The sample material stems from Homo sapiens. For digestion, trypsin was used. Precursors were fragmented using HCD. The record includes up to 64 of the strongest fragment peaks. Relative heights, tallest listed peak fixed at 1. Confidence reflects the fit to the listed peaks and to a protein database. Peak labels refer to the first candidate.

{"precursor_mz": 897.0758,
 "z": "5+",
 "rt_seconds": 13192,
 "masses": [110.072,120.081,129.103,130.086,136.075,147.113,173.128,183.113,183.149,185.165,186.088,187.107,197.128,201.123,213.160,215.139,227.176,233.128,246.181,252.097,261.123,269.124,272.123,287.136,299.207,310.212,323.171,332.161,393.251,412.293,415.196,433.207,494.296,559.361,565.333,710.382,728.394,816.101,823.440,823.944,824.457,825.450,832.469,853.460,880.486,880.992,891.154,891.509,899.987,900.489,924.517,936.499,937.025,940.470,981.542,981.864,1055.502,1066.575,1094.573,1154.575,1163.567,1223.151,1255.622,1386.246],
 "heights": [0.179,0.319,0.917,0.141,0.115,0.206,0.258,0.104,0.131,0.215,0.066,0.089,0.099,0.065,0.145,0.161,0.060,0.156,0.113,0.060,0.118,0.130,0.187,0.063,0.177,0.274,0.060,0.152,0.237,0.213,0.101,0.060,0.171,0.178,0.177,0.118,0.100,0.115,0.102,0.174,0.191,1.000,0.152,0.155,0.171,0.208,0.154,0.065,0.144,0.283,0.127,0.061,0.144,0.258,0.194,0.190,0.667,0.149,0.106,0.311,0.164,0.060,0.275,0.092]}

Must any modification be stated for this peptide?
Yes (carbamidomethylation on C6).

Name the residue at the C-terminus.
Lysine, written K.

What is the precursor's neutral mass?
4480.343 Da, from (m/z − 1.00728) × 5.

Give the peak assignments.
y1	147.113
y2	246.181
y3	393.251
y3++	197.128
y4	494.296
y5	565.333
y6	728.394
y7	825.450
y8	940.470
y9	1055.502
y10	1154.575
y11	1255.622
b3	299.207
b4	412.293
b5	559.361
b7	832.469
b10	1163.567
b12++	710.382
b14++	823.944
b15++	880.486
b16++	937.025
b19++	1094.573
b21++	1223.151
b22+++	853.460
b23+++	891.154
b26+++	981.542
y1-H2O	129.103
y1-NH3	130.086
b2-NH3	183.113
internal LS-CO	173.128
internal VL-CO	185.165
internal GQ	186.088
internal LS	201.123
internal VL	213.160
internal II	227.176
internal PY-CO	233.128
internal PY	261.123
internal GQT-H2O	269.124
internal VGD	272.123
internal GQT	287.136
internal PYA	332.161
internal PYAT	433.207
imm(F)	120.081
imm(Y)	136.075
b15++ M+1	880.992

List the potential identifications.
  KAVLFC(+57.02)LSEDKKNIILEEGKEILVGDVGQTVDDPYATFVK 0.99

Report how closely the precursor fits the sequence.
Taking 897.0763 as the calculated m/z, the error equals -0.6 ppm.